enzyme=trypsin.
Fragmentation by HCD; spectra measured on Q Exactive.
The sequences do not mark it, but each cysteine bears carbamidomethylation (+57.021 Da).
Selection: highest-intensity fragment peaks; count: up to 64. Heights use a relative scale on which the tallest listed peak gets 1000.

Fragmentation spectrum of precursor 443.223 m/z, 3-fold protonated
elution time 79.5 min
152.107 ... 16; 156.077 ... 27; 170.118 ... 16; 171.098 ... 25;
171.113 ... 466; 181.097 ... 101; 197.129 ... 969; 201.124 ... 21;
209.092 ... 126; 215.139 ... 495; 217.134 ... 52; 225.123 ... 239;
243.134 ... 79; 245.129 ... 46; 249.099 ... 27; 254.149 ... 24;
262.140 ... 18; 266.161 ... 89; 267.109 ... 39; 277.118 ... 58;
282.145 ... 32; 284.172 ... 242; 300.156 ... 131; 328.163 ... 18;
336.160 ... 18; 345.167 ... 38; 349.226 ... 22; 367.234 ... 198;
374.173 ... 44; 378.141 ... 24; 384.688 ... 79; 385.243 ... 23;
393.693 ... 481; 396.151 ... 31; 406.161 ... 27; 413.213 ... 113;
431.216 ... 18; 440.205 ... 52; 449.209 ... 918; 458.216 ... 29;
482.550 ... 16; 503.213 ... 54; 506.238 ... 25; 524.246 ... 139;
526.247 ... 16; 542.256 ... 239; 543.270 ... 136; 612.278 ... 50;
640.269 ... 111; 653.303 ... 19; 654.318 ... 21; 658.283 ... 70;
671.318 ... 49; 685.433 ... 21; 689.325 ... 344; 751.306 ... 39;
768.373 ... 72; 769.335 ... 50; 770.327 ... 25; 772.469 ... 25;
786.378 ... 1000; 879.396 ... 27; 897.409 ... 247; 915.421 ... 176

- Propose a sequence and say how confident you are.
  ELGIEPFEEHK (0.99)

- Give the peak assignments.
  284.172 y2, 413.213 y3, 542.256 y4, 689.325 y5, 345.167 y5²⁺, 786.378 y6, 393.693 y6²⁺, 915.421 y7, 458.216 y7²⁺, 543.270 y9²⁺, 243.134 b2, 300.156 b3, 266.161 y2-H2O, 524.246 y4-H2O, 671.318 y5-H2O, 336.160 y5-H2O²⁺, 768.373 y6-H2O, 384.688 y6-H2O²⁺, 897.409 y7-H2O, 449.209 y7-H2O²⁺, 506.238 y8-NH3²⁺, 225.123 b2-H2O, 282.145 b3-H2O, 215.139 a2, 171.113 internal LG, 217.134 internal PF-CO, 245.129 internal PF, 249.099 internal EH-H2O, 267.109 internal EH, 277.118 internal FE, 374.173 internal EPF, 378.141 internal EEH-H2O, 396.151 internal EEH, 406.161 internal FEE, 503.213 internal EPFE, 640.269 internal PFEEH

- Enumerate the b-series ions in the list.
  b2 and b3.

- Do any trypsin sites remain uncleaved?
  Zero.

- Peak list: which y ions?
  y2, y3, y4, y5, y6, y7 and y9.